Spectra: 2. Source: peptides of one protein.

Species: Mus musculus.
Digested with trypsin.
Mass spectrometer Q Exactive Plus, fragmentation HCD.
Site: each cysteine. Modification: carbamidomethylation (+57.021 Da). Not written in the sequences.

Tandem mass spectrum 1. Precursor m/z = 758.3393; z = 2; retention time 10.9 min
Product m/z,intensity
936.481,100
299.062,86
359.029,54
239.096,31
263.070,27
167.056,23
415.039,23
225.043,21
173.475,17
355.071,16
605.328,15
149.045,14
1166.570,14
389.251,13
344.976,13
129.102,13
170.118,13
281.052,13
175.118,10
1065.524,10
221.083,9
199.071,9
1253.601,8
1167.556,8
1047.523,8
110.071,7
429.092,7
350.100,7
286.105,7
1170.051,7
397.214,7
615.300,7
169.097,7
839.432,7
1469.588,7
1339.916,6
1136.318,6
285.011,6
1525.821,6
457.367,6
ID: M[Oxidation]DSTEPAYSEK[hydroxyisobutyryl]R
Confidence: 0.90
Other contenders: none in contention
Peak labels:
* 936.48 = y7
* 263.07 = b2
* 605.33 = y4
* 1166.57 = y9
* 389.25 = y2
* 175.12 = y1
* 1065.52 = y8
* 199.07 = b2-64
* 1253.60 = y10
* 1047.52 = y8-18
* 350.10 = b3
* 286.11 = b3-64
* 839.43 = y6

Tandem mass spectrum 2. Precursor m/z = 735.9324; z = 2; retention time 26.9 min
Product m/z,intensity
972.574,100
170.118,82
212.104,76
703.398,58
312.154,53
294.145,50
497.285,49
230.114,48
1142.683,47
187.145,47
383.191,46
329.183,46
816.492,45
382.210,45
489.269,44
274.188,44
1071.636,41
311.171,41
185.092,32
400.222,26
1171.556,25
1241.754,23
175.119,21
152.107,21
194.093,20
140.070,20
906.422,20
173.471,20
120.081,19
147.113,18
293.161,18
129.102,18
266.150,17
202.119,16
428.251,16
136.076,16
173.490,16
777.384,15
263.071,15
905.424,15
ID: QTVAVGVIK[hydroxyisobutyryl]NVEK
Confidence: 0.90
Other contenders: none in contention
Peak labels:
* 972.57 = y8
* 212.10 = b2-18
* 703.40 = y5
* 312.15 = b3-17
* 230.11 = b2
* 1142.68 = y10
* 383.19 = b4-17
* 329.18 = b3
* 816.49 = y6
* 382.21 = b4-18
* 489.27 = y4
* 1071.64 = y9
* 311.17 = b3-18
* 400.22 = b4
* 1241.75 = y11
* 147.11 = y1
* 129.10 = y1-18
* 202.12 = a2
* 428.25 = int. K[hydroxyisobutyryl]NV

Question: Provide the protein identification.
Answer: Elongation factor 1-alpha 2 (Eef1a2, P62631).

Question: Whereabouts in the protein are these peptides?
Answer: MDSTEPAYSEKR (155-166), QTVAVGVIKNVEK (431-443).

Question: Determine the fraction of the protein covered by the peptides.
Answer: 5% (25 of 463 residues).